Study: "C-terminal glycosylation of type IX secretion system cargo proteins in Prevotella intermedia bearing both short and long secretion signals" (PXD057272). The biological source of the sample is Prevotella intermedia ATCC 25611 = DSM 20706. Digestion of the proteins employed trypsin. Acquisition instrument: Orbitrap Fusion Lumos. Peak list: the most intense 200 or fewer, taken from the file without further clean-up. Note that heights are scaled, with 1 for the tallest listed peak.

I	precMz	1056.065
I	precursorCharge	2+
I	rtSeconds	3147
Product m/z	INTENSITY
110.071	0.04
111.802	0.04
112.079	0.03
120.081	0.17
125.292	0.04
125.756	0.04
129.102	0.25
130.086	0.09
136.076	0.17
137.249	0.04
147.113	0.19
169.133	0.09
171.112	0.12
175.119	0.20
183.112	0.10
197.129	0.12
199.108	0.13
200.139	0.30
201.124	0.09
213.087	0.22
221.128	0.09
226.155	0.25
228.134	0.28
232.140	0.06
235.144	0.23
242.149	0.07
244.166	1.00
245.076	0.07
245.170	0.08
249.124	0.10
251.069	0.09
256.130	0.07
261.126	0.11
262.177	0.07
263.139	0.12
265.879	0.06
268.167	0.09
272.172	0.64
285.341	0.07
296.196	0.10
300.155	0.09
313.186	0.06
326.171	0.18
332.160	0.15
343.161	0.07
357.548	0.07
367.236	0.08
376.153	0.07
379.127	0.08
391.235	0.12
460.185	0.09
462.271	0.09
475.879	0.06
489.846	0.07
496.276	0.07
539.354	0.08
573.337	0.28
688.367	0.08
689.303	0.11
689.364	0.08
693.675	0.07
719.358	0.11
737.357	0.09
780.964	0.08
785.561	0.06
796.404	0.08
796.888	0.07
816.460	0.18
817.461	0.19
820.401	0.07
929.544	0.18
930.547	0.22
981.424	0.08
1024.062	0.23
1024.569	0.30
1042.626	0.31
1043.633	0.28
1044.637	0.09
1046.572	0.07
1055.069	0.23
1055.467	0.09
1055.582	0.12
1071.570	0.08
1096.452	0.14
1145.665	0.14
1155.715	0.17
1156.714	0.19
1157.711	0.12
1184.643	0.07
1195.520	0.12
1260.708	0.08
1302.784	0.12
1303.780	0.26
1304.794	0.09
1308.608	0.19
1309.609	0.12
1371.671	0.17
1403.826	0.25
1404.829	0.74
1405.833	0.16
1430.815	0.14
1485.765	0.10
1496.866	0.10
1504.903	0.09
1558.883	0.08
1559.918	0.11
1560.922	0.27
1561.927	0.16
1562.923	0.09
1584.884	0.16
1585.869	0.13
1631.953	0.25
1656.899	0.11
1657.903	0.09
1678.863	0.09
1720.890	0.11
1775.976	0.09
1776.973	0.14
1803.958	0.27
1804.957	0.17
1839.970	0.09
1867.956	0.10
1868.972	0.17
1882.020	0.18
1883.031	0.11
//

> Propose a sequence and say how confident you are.
YVSIM(ox)AGLDSIRDVIAFPK - near certain, 99%

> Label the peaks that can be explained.
244.166 [y2], 1024.569 [p-CH4SO^2+ M+1], 573.337 [y10^2+], 1803.958 [b17-CH4SO], 226.155 [y2-H2O], 129.102 [y1-H2O], 235.144 [a2], 1024.062 [p-CH4SO^2+], 147.113 [y1], 120.081 [F immonium], 136.076 [Y immonium], 1868.972 [b17 M+1], 1804.957 [b17-CH4SO M+1], 1584.884 [y15-CH4SO], 332.160 [b3-H2O], 1430.815 [y13], 1145.665 [y10], 1585.869 [b15-CH4SO], 391.235 [y3], 263.139 [b2], 1656.899 [b16-CH4SO], 719.358 [b13^2+], 1720.890 [b16], 1867.956 [b17], 462.271 [y4], 130.086 [y1-NH3], 1839.970 [a17], 1657.903 [b16-CH4SO M+1], 245.170 [y2 M+1], 1260.708 [y11], 242.149 [int AGL]